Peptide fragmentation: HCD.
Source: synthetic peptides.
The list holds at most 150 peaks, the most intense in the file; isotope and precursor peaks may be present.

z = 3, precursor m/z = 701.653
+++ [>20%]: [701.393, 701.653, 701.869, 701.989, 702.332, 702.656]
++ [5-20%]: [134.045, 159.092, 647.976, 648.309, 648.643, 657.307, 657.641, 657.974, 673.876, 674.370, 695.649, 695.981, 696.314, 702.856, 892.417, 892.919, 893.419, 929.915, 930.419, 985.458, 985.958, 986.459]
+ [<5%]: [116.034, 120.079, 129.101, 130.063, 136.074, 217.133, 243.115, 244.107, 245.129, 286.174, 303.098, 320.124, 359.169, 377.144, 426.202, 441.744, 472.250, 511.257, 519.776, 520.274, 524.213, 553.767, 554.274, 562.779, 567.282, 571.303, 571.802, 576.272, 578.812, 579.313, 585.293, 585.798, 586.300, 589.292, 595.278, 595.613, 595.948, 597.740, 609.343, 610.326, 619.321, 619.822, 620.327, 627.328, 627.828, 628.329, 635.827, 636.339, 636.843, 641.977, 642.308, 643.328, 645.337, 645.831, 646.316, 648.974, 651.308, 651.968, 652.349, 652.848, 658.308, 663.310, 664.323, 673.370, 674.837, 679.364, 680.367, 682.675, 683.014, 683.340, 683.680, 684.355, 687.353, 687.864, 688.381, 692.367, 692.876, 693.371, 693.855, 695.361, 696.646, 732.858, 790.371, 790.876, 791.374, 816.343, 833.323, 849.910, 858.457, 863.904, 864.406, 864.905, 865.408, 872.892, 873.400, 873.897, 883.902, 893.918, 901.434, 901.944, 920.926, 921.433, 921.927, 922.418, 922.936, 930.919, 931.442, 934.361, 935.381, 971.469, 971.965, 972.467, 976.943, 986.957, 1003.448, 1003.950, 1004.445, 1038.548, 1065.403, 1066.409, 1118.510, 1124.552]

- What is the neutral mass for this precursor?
  2101.937 Da = 3 × (m/z − 1.00728).

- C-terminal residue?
  That is aspartate (D).

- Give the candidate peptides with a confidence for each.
  PFNLKFYQMTGHDFGWD
Estimated confidence: 99%

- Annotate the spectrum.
    116.03 y1-H2O
  120.08 F immonium
  134.05 y1
  136.07 Y immonium
  159.09 W immonium
  217.13 a2
  244.11 int GW
  245.13 b2
  320.12 y2
  359.17 b3
  377.14 y3
  472.25 b4
  511.26 b8-NH3^2+
  519.78 b8^2+
  520.27 b8^2+ 13C
  524.21 y4
  585.29 b9^2+
  585.80 b9^2+ 13C
  586.30 b9^2+ 13C2
  635.83 b10^2+
  664.32 b11^2+
  695.65 p-H2O^3+
  695.98 p-NH3^3+
  696.31 p-NH3^3+ 13C
  696.65 p-NH3^3+ 13C2
  701.65 p^3+
  701.99 p^3+ 13C
  732.86 b12^2+
  790.37 b13^2+
  790.88 b13^2+ 13C
  791.37 b13^2+ 13C2
  816.34 y13^2+
  833.32 y7
  863.90 b14^2+
  864.41 b14^2+ 13C
  864.91 b14^2+ 13C2
  865.41 b14^2+ 13C3
  872.89 y14^2+
  873.40 y14^2+ 13C
  873.90 y14^2+ 13C2
  883.90 b15-NH3^2+
  892.42 b15^2+
  892.92 b15^2+ 13C
  893.42 b15^2+ 13C2
  893.92 b15^2+ 13C3
  929.92 y15^2+
  930.42 y15^2+ 13C
  930.92 y15^2+ 13C2
  934.36 y8
  976.94 b16-NH3^2+
  985.46 b16^2+
  985.96 b16^2+ 13C
  986.46 b16^2+ 13C2
  986.96 b16^2+ 13C3
  1003.45 y16^2+
  1003.95 y16^2+ 13C
  1004.45 y16^2+ 13C2
  1038.55 b8
  1065.40 y9
  1066.41 y9 13C

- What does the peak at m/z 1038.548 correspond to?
  It is b8 at m/z 1038.548: the first 8 residues (PFNLKFYQ), charge 1+.

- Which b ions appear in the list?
  b2, b3, b4, b8, b9, b10, b11, b12, b13, b14, b15 and b16.